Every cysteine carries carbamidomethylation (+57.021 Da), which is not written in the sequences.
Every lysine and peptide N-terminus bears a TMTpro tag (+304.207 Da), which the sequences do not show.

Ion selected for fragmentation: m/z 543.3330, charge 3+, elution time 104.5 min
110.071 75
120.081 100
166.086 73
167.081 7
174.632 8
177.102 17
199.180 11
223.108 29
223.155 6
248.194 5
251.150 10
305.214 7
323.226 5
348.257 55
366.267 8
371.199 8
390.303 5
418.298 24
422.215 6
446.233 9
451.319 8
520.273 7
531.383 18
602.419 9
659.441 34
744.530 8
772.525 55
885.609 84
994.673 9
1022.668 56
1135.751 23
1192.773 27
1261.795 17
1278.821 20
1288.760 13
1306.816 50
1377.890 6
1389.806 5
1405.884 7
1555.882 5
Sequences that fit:
1. ILAGILHLGNVGF 0.99
Monoisotopic mass: 1626.9782 Da; Error: -0.6 ppm; Explained intensity: 80%; Cleavages seen: 12 of 12; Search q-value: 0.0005; Source protein: Unconventional myosin-Va (Myo5a, Q9QYF3); Protein positions: 328-340; Organism: Rattus norvegicus; Measured neutral mass: 1626.977 Da; Cleavage: one end was not made by the enzyme; Residues whose order the peaks leave open: none
Fragment ions:
- Imm-F, 120.08
- b6, 885.61
- Imm-H, 110.07
- y1, 166.09
- b7, 1022.67
- b5, 772.53
- b10, 1306.82
- b4, 659.44
- y2, 223.11
- b9, 1192.77
- b1, 418.30
- b8, 1135.75
- a10, 1278.82
- b2, 531.38
- internal LH, 251.15
- a7, 994.67
- b3, 602.42
- a5, 744.53
- cleaved tag, 305.21
- b11, 1405.88
- a11, 1377.89
- internal LH-CO, 223.16
- internal HLGN, 422.22
- a1, 390.30

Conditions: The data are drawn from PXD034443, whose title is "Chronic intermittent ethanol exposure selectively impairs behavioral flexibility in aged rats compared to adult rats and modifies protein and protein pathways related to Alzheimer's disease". In terms of species, the sample is from Rattus norvegicus. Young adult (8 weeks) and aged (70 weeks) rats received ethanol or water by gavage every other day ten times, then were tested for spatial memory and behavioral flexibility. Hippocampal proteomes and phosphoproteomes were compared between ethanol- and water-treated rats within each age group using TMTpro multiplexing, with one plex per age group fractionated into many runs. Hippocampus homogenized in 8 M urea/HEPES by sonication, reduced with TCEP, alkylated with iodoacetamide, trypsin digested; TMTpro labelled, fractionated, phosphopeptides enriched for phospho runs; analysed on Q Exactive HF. Sample conditions: material: hippocampus; time: aged (70 weeks old at start); tmt mix: ethanol gavage and water gavage rats; fraction: 10. The protein sample was treated with trypsin for digestion. For these measurements the instrument was Q Exactive HF.